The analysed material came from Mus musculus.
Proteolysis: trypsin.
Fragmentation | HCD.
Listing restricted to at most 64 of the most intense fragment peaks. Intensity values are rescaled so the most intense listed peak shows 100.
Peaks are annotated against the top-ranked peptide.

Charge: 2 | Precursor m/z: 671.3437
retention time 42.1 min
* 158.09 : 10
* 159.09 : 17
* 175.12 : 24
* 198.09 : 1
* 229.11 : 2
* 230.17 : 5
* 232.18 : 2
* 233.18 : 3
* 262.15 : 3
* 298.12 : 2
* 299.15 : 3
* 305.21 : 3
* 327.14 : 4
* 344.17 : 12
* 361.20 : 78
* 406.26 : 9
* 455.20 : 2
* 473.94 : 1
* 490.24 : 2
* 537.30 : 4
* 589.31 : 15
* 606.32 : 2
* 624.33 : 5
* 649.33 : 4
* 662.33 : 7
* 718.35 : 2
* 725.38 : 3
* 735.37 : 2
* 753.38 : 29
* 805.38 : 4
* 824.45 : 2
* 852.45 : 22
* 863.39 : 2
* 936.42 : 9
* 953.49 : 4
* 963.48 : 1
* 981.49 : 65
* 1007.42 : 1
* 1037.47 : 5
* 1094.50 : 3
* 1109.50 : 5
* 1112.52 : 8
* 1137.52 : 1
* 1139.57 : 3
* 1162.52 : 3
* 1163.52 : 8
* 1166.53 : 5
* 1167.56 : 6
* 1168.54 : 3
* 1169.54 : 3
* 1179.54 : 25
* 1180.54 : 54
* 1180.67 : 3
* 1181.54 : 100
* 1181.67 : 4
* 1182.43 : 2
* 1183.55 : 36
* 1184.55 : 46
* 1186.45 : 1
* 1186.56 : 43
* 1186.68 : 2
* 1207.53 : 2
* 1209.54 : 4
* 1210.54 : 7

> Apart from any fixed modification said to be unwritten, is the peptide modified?
Yes, record a TMTpro tag on the N-terminus.

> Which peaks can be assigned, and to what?
158.09  y1-NH3+
159.09  imm(W)
175.12  y1+
305.21  cleaved tag
344.17  y2-NH3+
361.20  y2+
406.26  b1+
490.24  y3+
537.30  b2+
589.31  y4+
606.32  b3-H2O+
624.33  b3+
662.33  precursor-H2O++
718.35  y5+
725.38  a4+
735.37  b4-H2O+
753.38  b4+
805.38  y6+
824.45  a5+
852.45  b5+
936.42  y7+
953.49  a6+
963.48  b6-H2O+
981.49  b6+
1139.57  a7+
1167.56  b7+

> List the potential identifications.
1. [TMTpro]-TMSEVEWR [99%]

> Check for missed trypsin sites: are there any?
Zero missed sites.

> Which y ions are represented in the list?
y1, y2, y3, y4, y5, y6 and y7.